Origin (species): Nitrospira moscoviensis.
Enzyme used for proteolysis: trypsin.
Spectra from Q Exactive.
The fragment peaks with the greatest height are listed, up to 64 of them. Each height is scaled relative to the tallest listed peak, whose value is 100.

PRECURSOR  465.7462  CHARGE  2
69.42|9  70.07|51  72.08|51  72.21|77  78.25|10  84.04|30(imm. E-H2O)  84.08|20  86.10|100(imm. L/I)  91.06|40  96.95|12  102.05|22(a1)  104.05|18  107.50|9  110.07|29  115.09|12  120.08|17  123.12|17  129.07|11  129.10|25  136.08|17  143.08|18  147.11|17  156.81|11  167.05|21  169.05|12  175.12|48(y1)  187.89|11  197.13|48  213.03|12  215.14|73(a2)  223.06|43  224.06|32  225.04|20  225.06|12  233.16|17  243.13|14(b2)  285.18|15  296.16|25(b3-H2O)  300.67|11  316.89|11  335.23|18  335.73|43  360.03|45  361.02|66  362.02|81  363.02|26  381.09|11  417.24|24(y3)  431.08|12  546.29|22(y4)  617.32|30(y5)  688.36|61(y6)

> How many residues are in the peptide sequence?
It contains 8 residues.

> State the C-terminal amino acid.
Arginine (R)

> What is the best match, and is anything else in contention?
EIAAELER - very strong

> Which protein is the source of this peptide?
UDP-2,3-diacylglucosamine pyrophosphatase (NITMOv2_3535, A0A0K2GH48), residues 117 to 124.

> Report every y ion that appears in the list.
y1, y3, y4, y5 and y6.